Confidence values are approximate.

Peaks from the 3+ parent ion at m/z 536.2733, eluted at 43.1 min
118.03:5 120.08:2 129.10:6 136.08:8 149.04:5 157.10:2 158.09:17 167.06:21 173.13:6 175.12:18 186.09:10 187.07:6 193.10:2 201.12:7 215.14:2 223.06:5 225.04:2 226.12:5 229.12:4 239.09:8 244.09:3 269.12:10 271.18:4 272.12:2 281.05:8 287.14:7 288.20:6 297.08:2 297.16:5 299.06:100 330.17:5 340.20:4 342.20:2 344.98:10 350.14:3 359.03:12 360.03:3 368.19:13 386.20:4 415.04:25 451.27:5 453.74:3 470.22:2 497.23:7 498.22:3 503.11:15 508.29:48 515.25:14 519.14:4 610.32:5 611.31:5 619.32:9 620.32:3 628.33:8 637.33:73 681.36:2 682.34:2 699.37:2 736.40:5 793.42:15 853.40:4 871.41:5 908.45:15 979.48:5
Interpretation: (cam)-GATVELADGVEGYLR
Probability correct: 0.60
Also possible: something unlisted 0.40
Precursor neutral mass: 1605.798 Da
Fragment annotation: 129.10 = internal GV-CO, 136.08 = Y immonium, 157.10 = internal GV, 158.09 = a2, 173.13 = internal TV-CO, 175.12 = y1, 186.09 = b2, 187.07 = internal AD, 201.12 = internal TV, 229.12 = internal VE, 244.09 = internal ADG, 269.12 = b3-H2O, 271.18 = y2-NH3, 272.12 = internal DGV, 287.14 = b3, 288.20 = y2, 330.17 = internal TVE, 342.20 = internal VEL, 350.14 = internal EGY, 368.19 = b4-H2O, 386.20 = b4, 451.27 = y3, 497.23 = b5-H2O, 508.29 = y4, 515.25 = b5, 610.32 = b6-H2O, 611.31 = y11²⁺, 619.32 = y5-H2O, 628.33 = b6, 637.33 = y5, 681.36 = b7-H2O, 699.37 = b7, 736.40 = y6, 793.42 = y7, 853.40 = b9-H2O, 871.41 = b9, 908.45 = y8, 979.48 = y9

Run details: Recorded for this sample: method: data-dependent acquisition. Protease: trypsin. Peptide fragmentation: HCD.